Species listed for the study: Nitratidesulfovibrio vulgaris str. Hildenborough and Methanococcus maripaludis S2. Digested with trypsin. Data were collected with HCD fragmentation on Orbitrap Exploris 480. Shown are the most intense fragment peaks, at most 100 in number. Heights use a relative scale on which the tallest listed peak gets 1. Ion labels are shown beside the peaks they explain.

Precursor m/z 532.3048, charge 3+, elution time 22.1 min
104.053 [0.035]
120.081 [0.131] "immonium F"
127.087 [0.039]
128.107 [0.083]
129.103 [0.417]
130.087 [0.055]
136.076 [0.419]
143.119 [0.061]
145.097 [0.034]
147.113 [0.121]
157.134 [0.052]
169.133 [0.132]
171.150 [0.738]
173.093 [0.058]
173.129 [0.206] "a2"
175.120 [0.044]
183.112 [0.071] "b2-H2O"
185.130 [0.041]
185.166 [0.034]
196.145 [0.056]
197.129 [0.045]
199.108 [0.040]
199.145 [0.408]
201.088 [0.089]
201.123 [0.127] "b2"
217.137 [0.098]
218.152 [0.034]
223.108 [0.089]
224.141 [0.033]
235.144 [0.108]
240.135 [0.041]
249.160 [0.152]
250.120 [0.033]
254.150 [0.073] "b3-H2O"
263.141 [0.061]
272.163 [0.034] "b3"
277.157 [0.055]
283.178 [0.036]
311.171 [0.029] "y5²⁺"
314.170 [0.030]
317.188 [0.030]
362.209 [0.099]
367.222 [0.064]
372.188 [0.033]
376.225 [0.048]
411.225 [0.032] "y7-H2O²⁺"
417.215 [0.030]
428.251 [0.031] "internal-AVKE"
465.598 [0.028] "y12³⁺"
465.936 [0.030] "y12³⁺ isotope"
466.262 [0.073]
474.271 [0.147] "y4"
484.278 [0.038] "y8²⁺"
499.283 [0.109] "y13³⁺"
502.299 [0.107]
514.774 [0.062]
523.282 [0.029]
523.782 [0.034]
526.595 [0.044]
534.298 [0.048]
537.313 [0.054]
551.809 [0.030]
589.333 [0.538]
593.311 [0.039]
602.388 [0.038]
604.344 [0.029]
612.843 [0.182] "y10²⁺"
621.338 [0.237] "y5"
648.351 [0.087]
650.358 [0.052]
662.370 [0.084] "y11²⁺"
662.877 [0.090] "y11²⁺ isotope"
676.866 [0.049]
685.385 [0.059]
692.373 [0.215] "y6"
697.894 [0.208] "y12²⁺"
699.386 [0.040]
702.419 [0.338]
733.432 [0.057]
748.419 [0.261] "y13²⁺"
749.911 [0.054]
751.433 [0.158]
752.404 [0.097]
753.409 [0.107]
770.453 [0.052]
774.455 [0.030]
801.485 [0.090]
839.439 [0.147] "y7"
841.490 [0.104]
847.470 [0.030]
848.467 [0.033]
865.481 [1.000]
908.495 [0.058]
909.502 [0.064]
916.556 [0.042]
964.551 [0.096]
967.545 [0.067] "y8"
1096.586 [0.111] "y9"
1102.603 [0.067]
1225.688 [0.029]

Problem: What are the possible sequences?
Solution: VTAVKEKFAFAERV
Conf.: 0.99
Other candidates: none
Probable second peptide in the scan: VVYLSGNLAK, 2+, precursor 532.31. Ions: y1 147.113, b2 199.145, y2 218.152, b3 362.209, y5 502.299, y6 589.333, y7 702.419, y8 865.481, y9 964.551